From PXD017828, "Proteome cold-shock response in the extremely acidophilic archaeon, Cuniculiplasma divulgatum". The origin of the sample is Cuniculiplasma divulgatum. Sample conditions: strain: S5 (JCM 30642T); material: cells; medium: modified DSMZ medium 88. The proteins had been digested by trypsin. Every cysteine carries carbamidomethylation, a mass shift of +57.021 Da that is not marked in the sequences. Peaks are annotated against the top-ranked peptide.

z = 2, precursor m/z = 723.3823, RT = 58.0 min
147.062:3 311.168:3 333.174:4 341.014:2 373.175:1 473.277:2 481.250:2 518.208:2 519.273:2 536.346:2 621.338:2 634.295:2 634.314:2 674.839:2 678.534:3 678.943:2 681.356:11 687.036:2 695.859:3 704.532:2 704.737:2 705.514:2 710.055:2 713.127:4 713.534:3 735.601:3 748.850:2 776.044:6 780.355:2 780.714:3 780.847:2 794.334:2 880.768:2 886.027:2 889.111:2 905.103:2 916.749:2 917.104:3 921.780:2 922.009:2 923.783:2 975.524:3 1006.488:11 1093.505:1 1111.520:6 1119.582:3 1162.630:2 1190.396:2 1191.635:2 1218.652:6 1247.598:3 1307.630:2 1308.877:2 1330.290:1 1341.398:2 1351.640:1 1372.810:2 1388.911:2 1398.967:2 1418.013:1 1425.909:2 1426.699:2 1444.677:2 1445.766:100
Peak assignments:
prec	1445.766
y9	1006.488
y11	1218.652
y10	1119.582
b5-17	536.346
y6	634.295
y5	519.273
First choice: QVVLIQMDGDLSK (confidence 90%)
Modifications: none; Precursor mass error: -6.6 ppm; Intensity explained: 48%; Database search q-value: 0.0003; Protein's organism: Cuniculiplasma divulgatum